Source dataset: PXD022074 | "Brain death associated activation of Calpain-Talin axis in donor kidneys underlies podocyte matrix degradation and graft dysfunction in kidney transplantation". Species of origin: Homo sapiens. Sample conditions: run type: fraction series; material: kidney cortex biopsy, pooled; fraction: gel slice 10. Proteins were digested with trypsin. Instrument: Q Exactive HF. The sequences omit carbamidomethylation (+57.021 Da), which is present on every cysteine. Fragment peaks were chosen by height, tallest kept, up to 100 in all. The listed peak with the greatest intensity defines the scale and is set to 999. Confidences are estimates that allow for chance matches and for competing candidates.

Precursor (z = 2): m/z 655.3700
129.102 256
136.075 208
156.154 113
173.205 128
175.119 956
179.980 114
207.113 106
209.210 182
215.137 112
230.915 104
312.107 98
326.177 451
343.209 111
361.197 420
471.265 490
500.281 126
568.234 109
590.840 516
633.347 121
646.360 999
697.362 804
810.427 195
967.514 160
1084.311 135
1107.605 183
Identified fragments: p-H2O 2+ 646.36; y1 175.12; y7 697.36; y11 2+ 590.84; y5 471.27; b3-H2O 326.18; b9 967.51; b4 500.28; a2 215.14; y3 343.21
Putative peptide: ELTRLPEGAPAR
Probability correct: 90%
Modified residues: none; Monoisotopic mass: 1308.7150 Da; Mass error: +8.0 ppm; Intensity explained: 66%; Cleavages seen: 6 of 11; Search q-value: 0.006